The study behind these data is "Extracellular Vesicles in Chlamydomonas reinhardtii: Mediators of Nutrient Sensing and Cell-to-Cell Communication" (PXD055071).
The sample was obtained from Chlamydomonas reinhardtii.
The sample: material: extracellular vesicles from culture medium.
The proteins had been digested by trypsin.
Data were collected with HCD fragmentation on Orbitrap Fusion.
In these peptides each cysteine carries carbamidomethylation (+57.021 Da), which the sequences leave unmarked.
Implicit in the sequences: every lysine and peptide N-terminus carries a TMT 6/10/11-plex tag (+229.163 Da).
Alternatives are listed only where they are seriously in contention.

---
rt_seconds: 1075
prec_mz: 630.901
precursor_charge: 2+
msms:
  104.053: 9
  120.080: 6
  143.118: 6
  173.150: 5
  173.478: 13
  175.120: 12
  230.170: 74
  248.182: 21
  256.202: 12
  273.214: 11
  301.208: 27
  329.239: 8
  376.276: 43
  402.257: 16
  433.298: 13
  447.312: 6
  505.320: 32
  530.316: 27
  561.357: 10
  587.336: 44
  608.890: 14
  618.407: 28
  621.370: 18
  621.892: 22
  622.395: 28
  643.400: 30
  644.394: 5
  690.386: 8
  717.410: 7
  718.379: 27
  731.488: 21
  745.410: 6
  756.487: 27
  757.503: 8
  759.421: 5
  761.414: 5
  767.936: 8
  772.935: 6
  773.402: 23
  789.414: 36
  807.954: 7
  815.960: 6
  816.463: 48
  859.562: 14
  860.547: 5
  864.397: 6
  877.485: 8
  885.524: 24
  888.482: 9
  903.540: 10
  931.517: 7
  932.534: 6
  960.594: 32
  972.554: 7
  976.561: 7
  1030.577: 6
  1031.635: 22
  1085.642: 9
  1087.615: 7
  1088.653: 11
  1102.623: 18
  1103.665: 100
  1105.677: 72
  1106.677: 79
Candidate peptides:
#1 ATQLIEK (0.99)
Modified residues: only the fixed ones; Matched intensity: 36%; Bonds covered: 6 of 6; Organism: Chlamydomonas reinhardtii; Residues the ladder does not order: none
Matched peaks: 230.17 = whole tag; 273.21 = a1; 301.21 = b1; 376.28 = y1; 402.26 = b2; 505.32 = y2; 530.32 = b3; 618.41 = y3; 621.89 = p-18^2+; 622.40 = p-17^2+; 643.40 = b4; 731.49 = y4; 756.49 = b5; 885.52 = b6; 960.59 = y6